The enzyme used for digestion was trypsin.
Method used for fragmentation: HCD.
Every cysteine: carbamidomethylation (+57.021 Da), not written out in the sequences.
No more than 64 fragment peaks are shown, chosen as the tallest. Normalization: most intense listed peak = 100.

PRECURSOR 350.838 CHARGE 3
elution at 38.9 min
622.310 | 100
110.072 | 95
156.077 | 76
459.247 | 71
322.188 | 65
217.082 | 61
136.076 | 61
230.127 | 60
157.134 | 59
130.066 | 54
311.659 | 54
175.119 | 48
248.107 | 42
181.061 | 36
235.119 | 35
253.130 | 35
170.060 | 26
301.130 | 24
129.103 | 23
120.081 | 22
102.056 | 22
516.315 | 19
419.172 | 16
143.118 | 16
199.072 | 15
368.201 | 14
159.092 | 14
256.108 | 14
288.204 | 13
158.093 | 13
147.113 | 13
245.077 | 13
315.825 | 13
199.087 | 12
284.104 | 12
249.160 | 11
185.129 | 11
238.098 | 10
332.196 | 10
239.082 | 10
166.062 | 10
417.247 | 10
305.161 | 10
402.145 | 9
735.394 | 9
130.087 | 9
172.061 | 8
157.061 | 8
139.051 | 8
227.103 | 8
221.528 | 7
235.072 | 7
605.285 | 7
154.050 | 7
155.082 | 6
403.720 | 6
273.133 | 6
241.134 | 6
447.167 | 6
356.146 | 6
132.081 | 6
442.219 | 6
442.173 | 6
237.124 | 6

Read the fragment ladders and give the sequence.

Precursor at m/z 350.838 and 3+, hence neutral mass 1049.492 Da.

y series, C-terminal end first, starting from the mass of water plus a proton (19.018):
y1 175.119: +156.101 = R
y2 322.188: +147.069 = F
y3 459.247: +137.059 = H
y4 622.310: +163.063 = Y
y5 735.394: +113.084 = L/I
Remaining mass between the last y ion and MH+: 315.11 = a gap that may be E + W (this step gives no order)

Reading, N- to C-terminus: <gap 315.11>LYHFR (unresolved stretches are given as masses). Read L as L or I.

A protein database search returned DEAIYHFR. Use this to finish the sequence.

315.11: DEA, 315.107 by calculation
Peptide mass: 1049.493 Da (calculated).

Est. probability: 0.99
Marked peaks: imm. E (102.056); imm. H (110.072); imm. F (120.081); imm. Y (136.076); int AI-CO (157.134); y1-NH3 (158.093); y1 (175.119); int AI (185.129); a2 (217.082); y3^2 (230.127); b2 (245.077); int YH-CO (273.133); int YH (301.130); y2-NH3 (305.161); y4^2 (311.659); y2 (322.188); y5^2 (368.201); y6^2 (403.720); y3-NH3 (442.219); y3 (459.247); y4-NH3 (605.285); y4 (622.310); y5 (735.394)